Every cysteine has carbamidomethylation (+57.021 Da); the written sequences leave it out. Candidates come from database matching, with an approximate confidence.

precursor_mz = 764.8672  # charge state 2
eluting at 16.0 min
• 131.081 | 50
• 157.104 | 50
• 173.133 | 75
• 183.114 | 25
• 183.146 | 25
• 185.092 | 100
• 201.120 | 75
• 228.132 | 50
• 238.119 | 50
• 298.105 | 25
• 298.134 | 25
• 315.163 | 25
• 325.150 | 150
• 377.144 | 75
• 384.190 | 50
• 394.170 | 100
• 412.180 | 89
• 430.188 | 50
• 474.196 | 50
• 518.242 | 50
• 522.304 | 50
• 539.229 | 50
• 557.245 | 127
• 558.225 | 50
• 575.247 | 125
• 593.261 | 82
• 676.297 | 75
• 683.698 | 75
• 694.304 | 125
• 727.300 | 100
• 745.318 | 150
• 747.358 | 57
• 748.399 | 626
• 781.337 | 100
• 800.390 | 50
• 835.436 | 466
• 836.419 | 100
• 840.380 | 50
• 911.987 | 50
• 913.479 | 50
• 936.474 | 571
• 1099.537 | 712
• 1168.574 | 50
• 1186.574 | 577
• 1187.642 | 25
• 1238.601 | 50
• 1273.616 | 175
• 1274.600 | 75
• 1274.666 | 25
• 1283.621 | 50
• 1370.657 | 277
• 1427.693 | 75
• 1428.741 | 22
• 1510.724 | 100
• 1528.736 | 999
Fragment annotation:
131.081,a2
185.092,int. PS
228.132,a3
238.119,b3-H2O
325.150,b4-H2O
412.180,b5-H2O
430.188,b5
522.304,y4
575.247,b6-H2O
593.261,b6
676.297,b7-H2O
694.304,b7
748.399,y6
781.337,b8
835.436,y7
936.474,y8
1099.537,y9
1168.574,y10-H2O
1186.574,y10
1273.616,y11
1370.657,y12
1427.693,y13
1528.736,parent
Top candidate: TGPSSYTSPEIYAR [very high]
Modified residues: none
Error: -0.5 ppm
Intensity explained: 75%
Bond coverage: 9 of 13
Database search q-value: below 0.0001

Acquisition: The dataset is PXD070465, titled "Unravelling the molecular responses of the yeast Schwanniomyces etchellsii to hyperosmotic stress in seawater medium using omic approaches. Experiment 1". Cleavage enzyme: trypsin. Acquisition instrument: TripleTOF 6600+.